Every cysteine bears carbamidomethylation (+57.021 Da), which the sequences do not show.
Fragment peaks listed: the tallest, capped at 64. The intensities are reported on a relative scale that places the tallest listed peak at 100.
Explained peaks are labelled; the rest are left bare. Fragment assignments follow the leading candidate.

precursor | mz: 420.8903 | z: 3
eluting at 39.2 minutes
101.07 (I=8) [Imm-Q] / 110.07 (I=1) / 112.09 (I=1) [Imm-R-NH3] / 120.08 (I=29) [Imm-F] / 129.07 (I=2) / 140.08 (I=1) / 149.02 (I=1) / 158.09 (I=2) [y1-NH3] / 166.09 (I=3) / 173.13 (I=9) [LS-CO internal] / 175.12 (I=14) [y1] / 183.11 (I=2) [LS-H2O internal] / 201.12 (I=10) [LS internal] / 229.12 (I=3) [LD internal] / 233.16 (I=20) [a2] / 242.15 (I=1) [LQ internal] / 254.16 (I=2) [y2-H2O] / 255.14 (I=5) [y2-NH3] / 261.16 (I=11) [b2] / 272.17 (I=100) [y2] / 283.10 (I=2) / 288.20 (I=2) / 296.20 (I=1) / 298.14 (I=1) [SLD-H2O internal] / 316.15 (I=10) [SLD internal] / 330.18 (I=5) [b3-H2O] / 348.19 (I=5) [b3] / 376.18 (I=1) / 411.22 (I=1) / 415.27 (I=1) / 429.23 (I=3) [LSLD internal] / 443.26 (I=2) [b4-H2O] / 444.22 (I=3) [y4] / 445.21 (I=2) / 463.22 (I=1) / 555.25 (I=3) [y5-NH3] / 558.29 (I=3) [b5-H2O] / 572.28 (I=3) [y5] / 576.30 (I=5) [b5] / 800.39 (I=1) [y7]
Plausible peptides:
#1 FLSLDLQGDPR | very high, 99%
Modified residues: none | Molecular formula: C56H89N15O18 | Calculated monoisotopic mass: 1259.6510 Da | Share of listed intensity explained: 93% | Backbone bonds with an ion: 8 of 10 | Protein match: Liver carboxylesterase 1 (CES1, P23141) | Location: 303-313 | Protein's organism: Homo sapiens | Measured neutral mass: 1259.649 Da

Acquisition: organism=Homo sapiens. Sample details: run type: fraction series; strain: HCCLM3; material: cells; health: hepatocellular carcinoma; method: Q Exactive, data-dependent LC-MS/MS. The peptide ions were fragmented by HCD.